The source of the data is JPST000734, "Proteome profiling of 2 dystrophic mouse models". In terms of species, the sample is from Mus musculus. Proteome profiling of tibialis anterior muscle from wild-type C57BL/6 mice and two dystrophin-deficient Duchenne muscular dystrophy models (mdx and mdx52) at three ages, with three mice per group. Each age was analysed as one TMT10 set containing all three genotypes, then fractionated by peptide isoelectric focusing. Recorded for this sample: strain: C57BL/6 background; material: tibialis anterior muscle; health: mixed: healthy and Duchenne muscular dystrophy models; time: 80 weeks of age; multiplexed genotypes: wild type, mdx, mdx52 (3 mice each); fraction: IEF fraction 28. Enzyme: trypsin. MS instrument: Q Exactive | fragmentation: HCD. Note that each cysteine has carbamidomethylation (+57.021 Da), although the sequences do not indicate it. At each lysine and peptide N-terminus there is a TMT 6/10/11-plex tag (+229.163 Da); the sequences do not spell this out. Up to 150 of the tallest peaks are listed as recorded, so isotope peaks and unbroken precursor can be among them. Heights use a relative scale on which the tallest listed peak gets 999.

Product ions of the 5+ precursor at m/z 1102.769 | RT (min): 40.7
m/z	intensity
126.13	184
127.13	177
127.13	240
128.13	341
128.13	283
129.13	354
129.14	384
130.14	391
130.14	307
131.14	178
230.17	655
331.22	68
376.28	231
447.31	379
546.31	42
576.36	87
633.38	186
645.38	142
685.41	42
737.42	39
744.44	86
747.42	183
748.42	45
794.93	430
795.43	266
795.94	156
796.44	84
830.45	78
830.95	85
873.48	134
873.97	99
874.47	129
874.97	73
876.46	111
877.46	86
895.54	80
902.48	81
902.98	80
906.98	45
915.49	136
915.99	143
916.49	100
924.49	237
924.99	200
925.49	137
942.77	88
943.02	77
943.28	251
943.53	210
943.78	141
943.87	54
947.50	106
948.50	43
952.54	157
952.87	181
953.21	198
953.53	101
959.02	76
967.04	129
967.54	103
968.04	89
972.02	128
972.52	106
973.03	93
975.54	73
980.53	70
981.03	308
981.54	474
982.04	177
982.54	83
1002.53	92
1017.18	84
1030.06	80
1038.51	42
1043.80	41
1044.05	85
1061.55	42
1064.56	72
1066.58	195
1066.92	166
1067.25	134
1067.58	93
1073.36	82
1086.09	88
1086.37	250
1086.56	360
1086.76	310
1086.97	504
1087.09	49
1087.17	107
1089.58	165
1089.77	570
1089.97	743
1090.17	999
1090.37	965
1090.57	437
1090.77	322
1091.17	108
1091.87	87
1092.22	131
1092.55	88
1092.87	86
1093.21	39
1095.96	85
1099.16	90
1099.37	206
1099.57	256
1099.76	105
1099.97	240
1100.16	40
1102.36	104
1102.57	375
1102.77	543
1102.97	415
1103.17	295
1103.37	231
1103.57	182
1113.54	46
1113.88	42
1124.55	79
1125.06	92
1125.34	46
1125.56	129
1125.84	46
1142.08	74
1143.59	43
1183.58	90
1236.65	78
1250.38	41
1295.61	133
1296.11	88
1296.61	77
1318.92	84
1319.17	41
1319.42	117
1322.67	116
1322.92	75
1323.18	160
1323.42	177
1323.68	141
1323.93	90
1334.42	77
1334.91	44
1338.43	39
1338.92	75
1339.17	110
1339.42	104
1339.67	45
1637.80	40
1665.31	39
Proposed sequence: TTNVVEENKDASTIPIPETKPEDVKDECN[Deamidated]M[Oxidation]ENAENGEAK as its M+1 isotope (80%) or TTNVVEENKDASTIPIPETKPEDVKDECNM[Oxidation]EN[Deamidated]AENGEAK as its M+1 isotope (10%)
Neutral mass: 5508.809 Da (M+1 peak)
Ion assignments (first sequence): 126.13: tag reporter, 127.13: tag reporter, 127.13: tag reporter, 128.13: tag reporter, 128.13: tag reporter, 129.13: tag reporter, 129.14: tag reporter, 130.14: tag reporter, 130.14: tag reporter, 131.14: tag reporter, 230.17: cleaved tag, 331.22: b1, 376.28: y1, 447.31: y2, 546.31: b3, 576.36: y3, 633.38: y4, 645.38: b4, 685.41: PETK internal, 737.42: b9(2+), 744.44: b5, 747.42: y5, 748.42: y5 isotope, 794.93: b10(2+), 795.43: b10(2+) isotope, 795.94: b10(2+) 2nd isotope, 796.44: b10(2+) 3rd isotope, 830.45: b11(2+), 830.95: b11(2+) isotope, 873.48: b6, 873.97: b12(2+), 876.46: y6, 877.46: y6 isotope, 895.54: PIPETK internal, 915.49: b13-H2O(2+), 915.99: b13-H2O(2+) isotope, 916.49: b13-H2O(2+) 2nd isotope, 924.49: b13(2+), 924.99: b13(2+) isotope, 925.49: b13(2+) 2nd isotope, 947.50: y7, 948.50: y7 isotope, 952.54: b20(3+), 952.87: b20(3+) isotope, 953.21: b20(3+) 2nd isotope, 953.53: b20(3+) 3rd isotope, 972.02: b14-H2O(2+), 972.52: b14-H2O(2+) isotope, 973.03: b14-H2O(2+) 2nd isotope, 981.03: b14(2+), 981.54: b14(2+) isotope, 982.04: b14(2+) 2nd isotope, 982.54: b14(2+) 3rd isotope, 1002.53: b7, 1061.55: y8, 1086.09: b16(2+), 1099.16: prec-NH3(5+), 1113.54: y23(3+), 1113.88: y23(3+) isotope, 1183.58: y25(3+)